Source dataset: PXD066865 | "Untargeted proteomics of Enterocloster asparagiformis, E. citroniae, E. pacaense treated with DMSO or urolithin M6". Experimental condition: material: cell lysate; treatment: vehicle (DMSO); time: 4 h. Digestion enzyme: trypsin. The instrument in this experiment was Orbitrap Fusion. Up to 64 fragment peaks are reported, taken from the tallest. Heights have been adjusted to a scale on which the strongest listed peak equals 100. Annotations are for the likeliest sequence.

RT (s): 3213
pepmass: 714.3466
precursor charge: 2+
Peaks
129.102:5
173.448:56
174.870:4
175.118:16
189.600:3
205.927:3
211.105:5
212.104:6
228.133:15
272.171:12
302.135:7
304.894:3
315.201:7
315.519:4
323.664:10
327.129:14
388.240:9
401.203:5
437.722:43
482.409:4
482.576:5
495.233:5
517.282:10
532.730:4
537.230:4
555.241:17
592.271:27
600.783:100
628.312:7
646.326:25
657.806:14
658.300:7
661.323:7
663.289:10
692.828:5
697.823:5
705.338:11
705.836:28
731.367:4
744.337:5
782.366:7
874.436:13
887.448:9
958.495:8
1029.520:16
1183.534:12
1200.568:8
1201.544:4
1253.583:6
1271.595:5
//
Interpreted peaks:
175.118: y1+ +R
388.240: y3+ +GR
517.282: y4+ +E
646.326: y5+ +E
874.436: y7+ +LD
437.722: y7++
495.233: y8++ +D
1200.568: y10+ +PN
600.783: y10++
657.806: y11++ +N
228.133: b2+ +LN
782.366: b7+
1253.583: b11+
628.312: y5-H2O+
1183.534: y10-NH3+
592.271: y10-NH3++
211.105: b2-NH3+
537.230: b5-NH3+
705.338: parent-H2O++
705.836: parent-NH3++
212.104: int. NP
327.129: int. PND
555.241: int. PNDLD
Peptide call: LNPNDLDEEGRR - 0.99
PTMs: none; Molecular formula: C57H94N20O23; Calculated mass: 1426.6801 Da; Precursor error: -1.0 ppm; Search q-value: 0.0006; Protein: Sugar phosphate isomerase/epimerase (ABID13_002833, A0A3E2VS48); Taxon: Enterocloster citroniae